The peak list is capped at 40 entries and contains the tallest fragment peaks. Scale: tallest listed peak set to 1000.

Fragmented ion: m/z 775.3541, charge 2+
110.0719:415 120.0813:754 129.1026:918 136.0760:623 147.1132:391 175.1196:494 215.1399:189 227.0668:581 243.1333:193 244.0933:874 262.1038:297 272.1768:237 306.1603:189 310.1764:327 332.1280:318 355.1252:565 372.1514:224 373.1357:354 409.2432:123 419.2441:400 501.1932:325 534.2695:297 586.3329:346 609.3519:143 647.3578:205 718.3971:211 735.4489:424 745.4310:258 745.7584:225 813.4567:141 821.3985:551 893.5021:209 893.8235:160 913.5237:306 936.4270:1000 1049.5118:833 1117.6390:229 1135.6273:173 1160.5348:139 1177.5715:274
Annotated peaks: 175.12 [y1], 227.07 [b2-H2O], 244.09 [internal DQ], 306.16 [y2], 332.13 [internal LDC], 355.13 [b3-H2O], 372.15 [internal DQQ], 373.14 [b3], 419.24 [y3], 501.19 [b4], 534.27 [y4], 647.36 [y5], 718.40 [y6], 821.40 [y7], 936.43 [y8], 1049.51 [y9], 1160.53 [y10-NH3], 1177.57 [y10]
Possible peptides:
- (+42.01)-SDQQLDCALDLMR (near certain, 99%)
Elemental formula: C62H104N18O24S2; Theoretical neutral mass: 1548.6912 Da; Error: +1.6 ppm; Explained intensity: 53%; Neutral mass: 1548.694 Da; Stretches of unproven order: S1-Q3

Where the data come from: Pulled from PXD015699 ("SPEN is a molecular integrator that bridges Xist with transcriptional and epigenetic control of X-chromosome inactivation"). Species sampled: Mus musculus. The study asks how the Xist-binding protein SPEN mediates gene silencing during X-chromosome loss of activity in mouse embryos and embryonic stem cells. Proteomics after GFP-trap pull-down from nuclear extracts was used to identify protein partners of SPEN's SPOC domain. The sample: material: nuclear extract; extract: GFP-trap immunoprecipitate. Protease used: trypsin. Spectra from Q Exactive HF-X, fragmentation method HCD.